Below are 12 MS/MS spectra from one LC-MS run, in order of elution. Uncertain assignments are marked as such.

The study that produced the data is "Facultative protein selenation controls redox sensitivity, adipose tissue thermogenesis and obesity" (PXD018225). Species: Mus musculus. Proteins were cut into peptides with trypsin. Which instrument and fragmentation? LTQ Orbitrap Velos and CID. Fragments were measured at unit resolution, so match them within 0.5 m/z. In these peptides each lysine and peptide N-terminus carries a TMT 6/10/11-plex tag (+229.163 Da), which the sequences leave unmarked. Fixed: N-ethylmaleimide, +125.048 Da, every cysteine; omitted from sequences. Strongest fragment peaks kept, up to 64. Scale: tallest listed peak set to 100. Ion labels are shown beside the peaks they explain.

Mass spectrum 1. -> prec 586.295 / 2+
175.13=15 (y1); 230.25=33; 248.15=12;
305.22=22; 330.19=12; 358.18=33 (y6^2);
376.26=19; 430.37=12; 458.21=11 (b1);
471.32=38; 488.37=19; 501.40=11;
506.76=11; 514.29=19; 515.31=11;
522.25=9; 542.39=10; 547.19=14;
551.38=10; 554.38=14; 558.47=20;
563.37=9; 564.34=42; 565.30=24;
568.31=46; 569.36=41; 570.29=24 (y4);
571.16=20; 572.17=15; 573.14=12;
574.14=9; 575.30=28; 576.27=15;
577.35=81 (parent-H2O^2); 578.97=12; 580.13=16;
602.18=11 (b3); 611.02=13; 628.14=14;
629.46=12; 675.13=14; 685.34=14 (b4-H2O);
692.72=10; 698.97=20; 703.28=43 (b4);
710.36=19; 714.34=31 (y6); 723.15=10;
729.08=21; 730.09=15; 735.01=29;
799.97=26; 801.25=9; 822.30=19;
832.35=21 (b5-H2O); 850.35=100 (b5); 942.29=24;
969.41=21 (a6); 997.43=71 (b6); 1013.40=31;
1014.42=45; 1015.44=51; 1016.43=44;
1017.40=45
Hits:
1. CGSTFFR (very high)
Monoisotopic mass: 1170.5695 Da; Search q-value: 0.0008; From protein: Calcium uptake protein 2, mitochondrial (Micu2, Q8CD10); Species: Mus musculus; Measured neutral mass: 1170.575 Da

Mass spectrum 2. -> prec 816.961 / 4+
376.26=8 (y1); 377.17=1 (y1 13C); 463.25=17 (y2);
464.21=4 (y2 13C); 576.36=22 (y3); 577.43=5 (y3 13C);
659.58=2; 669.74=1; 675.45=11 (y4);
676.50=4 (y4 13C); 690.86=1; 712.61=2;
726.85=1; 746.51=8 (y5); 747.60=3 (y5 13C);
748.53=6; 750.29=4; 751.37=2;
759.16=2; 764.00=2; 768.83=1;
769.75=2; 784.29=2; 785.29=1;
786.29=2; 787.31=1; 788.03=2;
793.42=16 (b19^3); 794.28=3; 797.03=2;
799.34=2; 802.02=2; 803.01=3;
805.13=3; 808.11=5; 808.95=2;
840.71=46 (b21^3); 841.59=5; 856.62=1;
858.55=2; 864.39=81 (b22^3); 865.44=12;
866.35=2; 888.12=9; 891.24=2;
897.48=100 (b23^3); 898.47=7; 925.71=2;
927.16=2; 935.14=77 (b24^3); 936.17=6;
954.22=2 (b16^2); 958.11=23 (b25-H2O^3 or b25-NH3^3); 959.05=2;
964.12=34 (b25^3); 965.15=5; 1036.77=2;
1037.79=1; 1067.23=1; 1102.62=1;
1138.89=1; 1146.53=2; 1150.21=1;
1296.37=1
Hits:
1. QGTHITVVAHSRPVGHCLEAAAVLSK (very high)
Monoisotopic mass: 3263.7967 Da; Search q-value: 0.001; From protein: Pyruvate dehydrogenase E1 component subunit beta, mitochondrial (Pdhb, Q9D051); Species: Mus musculus; Measured neutral mass: 3263.815 Da

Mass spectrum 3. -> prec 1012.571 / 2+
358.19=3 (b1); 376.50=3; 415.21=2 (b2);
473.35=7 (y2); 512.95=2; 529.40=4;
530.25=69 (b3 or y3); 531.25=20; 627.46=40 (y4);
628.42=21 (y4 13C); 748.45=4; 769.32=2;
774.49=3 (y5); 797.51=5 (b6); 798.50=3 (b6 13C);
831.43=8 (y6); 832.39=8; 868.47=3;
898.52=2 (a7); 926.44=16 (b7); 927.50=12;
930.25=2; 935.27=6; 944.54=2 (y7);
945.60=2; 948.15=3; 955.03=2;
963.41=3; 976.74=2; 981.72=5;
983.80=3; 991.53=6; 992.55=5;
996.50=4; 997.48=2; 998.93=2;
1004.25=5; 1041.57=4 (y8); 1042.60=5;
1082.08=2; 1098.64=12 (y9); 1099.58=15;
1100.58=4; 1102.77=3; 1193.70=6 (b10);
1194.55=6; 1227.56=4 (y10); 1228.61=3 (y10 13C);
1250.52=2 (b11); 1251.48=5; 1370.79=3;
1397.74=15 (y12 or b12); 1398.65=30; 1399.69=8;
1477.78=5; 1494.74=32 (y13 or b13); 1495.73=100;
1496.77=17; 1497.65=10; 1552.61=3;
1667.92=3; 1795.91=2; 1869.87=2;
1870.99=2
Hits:
1. QGDPGIEGPIGFPGPK (very high)
Monoisotopic mass: 2023.1144 Da; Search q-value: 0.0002; From protein: Collagen alpha-2(VI) chain (Col6a2, Q02788); Species: Mus musculus; Measured neutral mass: 2023.127 Da

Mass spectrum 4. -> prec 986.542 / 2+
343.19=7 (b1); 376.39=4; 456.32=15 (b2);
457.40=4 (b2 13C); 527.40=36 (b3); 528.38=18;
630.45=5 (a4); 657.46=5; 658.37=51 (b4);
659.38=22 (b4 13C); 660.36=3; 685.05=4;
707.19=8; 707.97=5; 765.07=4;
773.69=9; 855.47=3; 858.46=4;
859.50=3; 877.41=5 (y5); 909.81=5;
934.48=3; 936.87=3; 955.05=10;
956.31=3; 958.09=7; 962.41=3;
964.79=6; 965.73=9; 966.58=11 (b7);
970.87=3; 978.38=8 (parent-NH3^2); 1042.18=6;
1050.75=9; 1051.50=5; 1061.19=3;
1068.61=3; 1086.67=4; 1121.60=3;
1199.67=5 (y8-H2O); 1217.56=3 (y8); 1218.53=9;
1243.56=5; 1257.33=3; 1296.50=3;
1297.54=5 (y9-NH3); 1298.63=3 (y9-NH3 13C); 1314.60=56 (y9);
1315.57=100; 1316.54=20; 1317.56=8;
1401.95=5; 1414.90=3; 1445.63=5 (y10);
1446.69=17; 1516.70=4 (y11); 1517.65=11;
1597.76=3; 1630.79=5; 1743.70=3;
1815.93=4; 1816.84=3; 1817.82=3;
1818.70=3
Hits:
1. LLAMPPNETCTAK (very high)
Monoisotopic mass: 1971.0575 Da; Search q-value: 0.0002; From protein: HBS1-like protein (Hbs1l, Q69ZS7); Species: Mus musculus; Measured neutral mass: 1971.069 Da

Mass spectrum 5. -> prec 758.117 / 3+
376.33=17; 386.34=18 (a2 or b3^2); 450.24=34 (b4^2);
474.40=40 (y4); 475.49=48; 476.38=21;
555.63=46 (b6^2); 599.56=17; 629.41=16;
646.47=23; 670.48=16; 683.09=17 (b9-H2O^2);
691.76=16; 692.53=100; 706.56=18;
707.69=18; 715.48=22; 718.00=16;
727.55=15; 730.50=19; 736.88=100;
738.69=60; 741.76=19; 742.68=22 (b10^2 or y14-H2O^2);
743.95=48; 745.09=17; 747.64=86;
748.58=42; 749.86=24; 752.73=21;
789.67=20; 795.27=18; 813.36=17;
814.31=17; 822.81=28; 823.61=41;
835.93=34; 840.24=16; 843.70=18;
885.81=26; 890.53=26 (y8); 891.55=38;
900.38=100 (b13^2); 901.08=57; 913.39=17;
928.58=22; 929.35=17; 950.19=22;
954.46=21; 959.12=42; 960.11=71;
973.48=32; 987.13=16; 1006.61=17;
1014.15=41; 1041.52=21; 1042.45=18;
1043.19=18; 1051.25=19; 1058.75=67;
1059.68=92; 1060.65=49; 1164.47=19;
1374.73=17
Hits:
1. ALKQPLSADTLSDVLSR (high)
Monoisotopic mass: 2271.3204 Da; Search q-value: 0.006; From protein: FRY like transcription coactivator (Fryl, F8VQ05); Species: Mus musculus; Measured neutral mass: 2271.329 Da

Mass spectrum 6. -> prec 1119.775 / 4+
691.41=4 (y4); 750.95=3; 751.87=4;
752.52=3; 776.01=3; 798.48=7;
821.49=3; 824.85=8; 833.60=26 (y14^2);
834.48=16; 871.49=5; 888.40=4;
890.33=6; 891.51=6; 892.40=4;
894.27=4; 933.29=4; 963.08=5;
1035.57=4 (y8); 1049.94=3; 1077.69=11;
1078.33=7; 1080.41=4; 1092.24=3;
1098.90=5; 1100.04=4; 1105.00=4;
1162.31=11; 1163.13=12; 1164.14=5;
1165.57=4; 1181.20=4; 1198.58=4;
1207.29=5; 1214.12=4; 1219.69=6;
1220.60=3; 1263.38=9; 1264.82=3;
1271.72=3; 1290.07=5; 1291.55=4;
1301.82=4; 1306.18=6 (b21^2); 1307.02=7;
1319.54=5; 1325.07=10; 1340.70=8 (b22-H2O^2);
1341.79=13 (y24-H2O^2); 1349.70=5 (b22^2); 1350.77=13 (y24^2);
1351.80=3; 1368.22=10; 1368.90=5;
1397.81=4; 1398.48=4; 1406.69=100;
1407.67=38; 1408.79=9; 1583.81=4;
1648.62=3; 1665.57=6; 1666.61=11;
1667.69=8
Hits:
1. LEDQMQEDREEGSFTEGLSEASLPSGLM(+15.99)EGSAEDAEK (moderate)
2. LEDQM(+15.99)QEDREEGSFTEGLSEASLPSGLMEGSAEDAEK (very low)
The fragments leave the site open.
From protein: Caveolae-associated protein 2 (Cavin2, Q63918); Species: Mus musculus; Measured neutral mass: 4475.071 Da

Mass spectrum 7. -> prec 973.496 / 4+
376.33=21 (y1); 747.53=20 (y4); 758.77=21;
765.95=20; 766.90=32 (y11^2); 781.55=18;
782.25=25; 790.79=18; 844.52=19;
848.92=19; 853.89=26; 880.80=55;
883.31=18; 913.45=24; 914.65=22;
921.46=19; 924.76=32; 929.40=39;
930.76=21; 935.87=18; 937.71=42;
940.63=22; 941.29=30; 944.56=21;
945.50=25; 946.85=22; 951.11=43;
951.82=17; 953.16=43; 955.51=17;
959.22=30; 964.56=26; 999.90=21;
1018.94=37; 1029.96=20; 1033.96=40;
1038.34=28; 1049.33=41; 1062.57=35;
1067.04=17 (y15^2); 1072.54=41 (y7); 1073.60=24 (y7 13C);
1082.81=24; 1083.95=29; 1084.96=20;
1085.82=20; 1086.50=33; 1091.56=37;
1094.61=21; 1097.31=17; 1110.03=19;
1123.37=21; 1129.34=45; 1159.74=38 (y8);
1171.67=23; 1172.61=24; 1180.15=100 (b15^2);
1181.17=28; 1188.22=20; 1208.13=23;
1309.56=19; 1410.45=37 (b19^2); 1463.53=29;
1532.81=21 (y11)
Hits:
1. DIYYNNM(+15.99)EEICGGEKPYLSPDILEEK (high)
Monoisotopic mass: 3889.9250 Da; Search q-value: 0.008; From protein: Atlastin-3 (Atl3, Q91YH5); Species: Mus musculus; Measured neutral mass: 3889.955 Da

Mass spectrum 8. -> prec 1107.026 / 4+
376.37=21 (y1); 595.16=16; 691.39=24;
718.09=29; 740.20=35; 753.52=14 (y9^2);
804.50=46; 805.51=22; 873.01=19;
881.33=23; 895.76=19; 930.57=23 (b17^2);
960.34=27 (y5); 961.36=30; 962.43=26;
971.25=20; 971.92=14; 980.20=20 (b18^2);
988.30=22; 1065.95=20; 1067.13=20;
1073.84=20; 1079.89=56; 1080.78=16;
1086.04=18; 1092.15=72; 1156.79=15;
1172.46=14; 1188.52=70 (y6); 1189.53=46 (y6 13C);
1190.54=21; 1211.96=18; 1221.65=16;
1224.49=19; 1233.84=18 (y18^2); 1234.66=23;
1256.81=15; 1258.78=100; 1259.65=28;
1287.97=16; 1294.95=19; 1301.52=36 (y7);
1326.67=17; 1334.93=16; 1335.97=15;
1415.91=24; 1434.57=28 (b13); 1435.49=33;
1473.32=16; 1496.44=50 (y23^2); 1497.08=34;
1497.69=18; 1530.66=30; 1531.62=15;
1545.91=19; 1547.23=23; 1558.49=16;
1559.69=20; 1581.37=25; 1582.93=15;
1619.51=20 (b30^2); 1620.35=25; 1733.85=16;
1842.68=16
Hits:
1. VGSQGSDLDSSATPINTVDVNNESSSEGFICPQCMK (low)
Measured neutral mass: 4424.075 Da

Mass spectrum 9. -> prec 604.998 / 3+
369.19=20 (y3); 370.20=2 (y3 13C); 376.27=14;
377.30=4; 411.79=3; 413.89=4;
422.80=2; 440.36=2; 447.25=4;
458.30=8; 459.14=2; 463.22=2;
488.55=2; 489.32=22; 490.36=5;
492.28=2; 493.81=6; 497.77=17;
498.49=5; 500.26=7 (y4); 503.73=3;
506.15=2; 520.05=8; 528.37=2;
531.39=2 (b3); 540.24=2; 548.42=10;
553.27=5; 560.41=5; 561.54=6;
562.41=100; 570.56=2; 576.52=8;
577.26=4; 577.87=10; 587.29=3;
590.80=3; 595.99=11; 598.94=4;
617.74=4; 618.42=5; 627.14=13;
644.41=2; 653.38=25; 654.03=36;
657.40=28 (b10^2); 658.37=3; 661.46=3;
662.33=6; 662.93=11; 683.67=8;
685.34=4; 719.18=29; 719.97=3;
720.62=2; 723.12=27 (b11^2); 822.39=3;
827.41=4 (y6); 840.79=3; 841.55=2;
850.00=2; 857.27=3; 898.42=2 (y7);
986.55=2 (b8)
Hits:
1. GPFLSLAACVMPPR (high)
Monoisotopic mass: 1811.9629 Da; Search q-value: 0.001; From protein: Stalled ribosome sensor GCN1 (Gcn1, E9PVA8); Species: Mus musculus; Measured neutral mass: 1811.972 Da

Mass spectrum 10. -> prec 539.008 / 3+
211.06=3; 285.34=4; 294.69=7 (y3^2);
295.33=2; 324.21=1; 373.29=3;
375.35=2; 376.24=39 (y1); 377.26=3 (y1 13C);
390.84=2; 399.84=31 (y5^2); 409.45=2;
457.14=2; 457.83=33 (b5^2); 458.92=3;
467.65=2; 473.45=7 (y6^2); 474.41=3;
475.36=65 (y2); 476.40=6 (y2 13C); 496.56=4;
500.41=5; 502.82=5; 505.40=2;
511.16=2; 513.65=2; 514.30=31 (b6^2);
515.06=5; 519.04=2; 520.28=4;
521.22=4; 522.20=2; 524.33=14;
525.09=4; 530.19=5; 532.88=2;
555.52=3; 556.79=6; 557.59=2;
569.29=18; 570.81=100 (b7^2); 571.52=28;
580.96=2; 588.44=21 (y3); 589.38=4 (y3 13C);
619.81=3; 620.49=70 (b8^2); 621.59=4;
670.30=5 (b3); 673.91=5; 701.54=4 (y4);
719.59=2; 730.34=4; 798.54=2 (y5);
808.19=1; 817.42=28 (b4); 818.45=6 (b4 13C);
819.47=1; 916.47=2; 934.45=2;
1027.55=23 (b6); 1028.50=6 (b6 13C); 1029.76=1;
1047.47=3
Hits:
1. CLVFPLIVK (very high)
Monoisotopic mass: 1613.9985 Da; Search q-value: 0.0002; From protein: Mitochondrial inner membrane protein OXA1L (Oxa1l, Q8BGA9); Species: Mus musculus; Measured neutral mass: 1614.002 Da

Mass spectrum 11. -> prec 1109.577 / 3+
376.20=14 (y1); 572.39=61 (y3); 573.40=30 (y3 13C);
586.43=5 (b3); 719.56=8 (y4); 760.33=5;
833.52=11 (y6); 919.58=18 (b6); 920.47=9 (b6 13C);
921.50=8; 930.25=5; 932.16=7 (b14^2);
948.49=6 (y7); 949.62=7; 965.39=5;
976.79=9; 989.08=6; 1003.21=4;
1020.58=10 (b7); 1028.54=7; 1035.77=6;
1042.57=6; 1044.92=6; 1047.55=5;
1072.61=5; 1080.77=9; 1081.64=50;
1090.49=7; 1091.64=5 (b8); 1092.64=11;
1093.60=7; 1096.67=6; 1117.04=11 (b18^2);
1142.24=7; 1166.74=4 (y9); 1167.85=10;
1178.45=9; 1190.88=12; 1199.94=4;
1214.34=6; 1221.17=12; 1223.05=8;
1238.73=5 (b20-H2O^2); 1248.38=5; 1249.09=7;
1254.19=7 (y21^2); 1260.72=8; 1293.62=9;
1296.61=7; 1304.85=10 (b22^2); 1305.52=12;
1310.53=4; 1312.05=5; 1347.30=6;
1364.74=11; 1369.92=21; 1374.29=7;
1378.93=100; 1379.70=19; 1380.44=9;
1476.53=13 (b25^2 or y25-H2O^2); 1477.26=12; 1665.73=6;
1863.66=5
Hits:
1. QDLSFVTASCLDEVLNAAFDGGFPVK (high)
Monoisotopic mass: 3325.6946 Da; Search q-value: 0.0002; From protein: Lon protease homolog 2, peroxisomal (Lonp2, Q9DBN5); Species: Mus musculus; Measured neutral mass: 3325.709 Da

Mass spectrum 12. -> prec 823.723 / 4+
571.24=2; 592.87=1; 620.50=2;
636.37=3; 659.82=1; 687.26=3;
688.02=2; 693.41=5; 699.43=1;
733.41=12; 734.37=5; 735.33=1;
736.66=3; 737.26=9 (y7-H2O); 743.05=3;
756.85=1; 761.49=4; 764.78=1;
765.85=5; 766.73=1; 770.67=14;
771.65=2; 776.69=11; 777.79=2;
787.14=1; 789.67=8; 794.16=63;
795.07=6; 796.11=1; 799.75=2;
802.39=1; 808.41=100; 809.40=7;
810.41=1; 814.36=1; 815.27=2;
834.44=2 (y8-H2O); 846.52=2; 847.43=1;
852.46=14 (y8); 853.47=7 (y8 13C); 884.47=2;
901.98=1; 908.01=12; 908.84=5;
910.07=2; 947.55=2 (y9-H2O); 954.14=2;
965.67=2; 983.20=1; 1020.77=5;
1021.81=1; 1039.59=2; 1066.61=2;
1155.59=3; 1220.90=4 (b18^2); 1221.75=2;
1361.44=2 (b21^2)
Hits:
1. TKPNLMFSTLAIMSTMTLPLAPQLIT (high)
Monoisotopic mass: 3290.8462 Da; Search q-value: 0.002; Measured neutral mass: 3290.863 Da